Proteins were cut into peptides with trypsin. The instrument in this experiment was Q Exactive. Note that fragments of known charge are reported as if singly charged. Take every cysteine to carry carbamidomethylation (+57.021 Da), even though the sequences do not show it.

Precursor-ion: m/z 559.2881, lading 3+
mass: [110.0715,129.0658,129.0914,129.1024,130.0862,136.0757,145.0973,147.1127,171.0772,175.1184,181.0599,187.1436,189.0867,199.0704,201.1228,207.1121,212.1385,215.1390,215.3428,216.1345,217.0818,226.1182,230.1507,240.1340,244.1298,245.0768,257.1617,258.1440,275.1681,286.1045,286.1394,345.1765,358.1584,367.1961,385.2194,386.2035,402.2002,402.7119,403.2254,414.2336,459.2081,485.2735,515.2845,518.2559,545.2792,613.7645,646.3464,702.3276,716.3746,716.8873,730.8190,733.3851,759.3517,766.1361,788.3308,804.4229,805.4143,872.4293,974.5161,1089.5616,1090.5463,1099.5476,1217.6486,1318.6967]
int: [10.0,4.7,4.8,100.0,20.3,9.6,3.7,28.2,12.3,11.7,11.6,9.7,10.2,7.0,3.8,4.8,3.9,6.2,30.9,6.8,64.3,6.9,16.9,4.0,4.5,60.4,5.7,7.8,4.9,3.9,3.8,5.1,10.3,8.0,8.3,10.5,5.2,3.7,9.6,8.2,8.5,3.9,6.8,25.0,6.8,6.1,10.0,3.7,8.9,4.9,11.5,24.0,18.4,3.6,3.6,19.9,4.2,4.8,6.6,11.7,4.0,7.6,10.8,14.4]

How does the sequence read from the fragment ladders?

The neutral mass calculated from the precursor m/z 559.2881 and charge 3+ is 1674.842 Da.

Reading from the C-terminal end, the y series starts at water plus a proton (19.018):
y1 147.1127: +128.0949 = K
y2 275.1681: +128.0554 = Q
y3 403.2254: +128.0573 = Q
y4 518.2559: +115.0305 = D
y5 646.3464: +128.0905 = K
y6 733.3851: +87.0387 = S
y7 804.4229: +71.0378 = A
y9 974.5161: +170.0932 = tentatively A + V, or G + L/I, order unknown
y10 1089.5616: +115.0455 = possibly D
y11 1217.6486: +128.0870 = K
y12 1318.6967: +101.0481 = T
Whole peptide (MH+) minus the last y ion: 357.15 = a stretch that the mass alone does not identify

b series, N-terminal end first, starting from the mass of a proton (1.007):
b2 245.0768: +244.0695 = tentatively D + E, or M(+15.99) + P, order unknown
b3 358.1584: +113.0816 = L/I
b4 459.2081: +101.0497 = T
b6 702.3276: +243.1195 = tentatively D + K, or G + W, or R + S, order unknown
b7 759.3517: +57.0241 = G
b8 872.4293: +113.0776 = L/I

Reading, N- to C-terminus: (244.0695 Da)LTK(115.0455 Da)GLASKDQQK (unresolved stretches are given as masses). I and L are not distinguished.

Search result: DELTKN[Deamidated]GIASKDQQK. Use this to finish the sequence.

DE accounts for the 244.0695 gap (calc. 244.070).
N[Deamidated] accounts for the 115.0455 gap (calc. 115.027).
Its calculated mass is 1674.842 Da, and the precursor gives 1674.842.

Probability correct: 0.99
Explained peaks:
mz,ion
129.1024,y1-H2O
130.0862,y1-NH3
147.1127,y1
187.1436,int(LT-CO)
212.1385,int(TK-H2O)
215.1390,int(LT)
216.1345,int(SK)
217.0818,a2
230.1507,int(TK)
244.1298,int(KN[Deamidated])
245.0768,b2
257.1617,y2-H2O
258.1440,y2-NH3
275.1681,y2
286.1394,int(N[Deamidated]GI)
345.1765,int(TKN[Deamidated])
358.1584,b3
367.1961,y6++
385.2194,y3-H2O
386.2035,y3-NH3
402.2002,int(TKN[Deamidated]G)
402.7119,y7++
403.2254,y3
414.2336,int(KN[Deamidated]GI)
459.2081,b4
518.2559,y4
545.2792,y10++
646.3464,y5
702.3276,b6
733.3851,y6
759.3517,b7
804.4229,y7
872.4293,b8
974.5161,y9
1089.5616,y10
1217.6486,y11
1318.6967,y12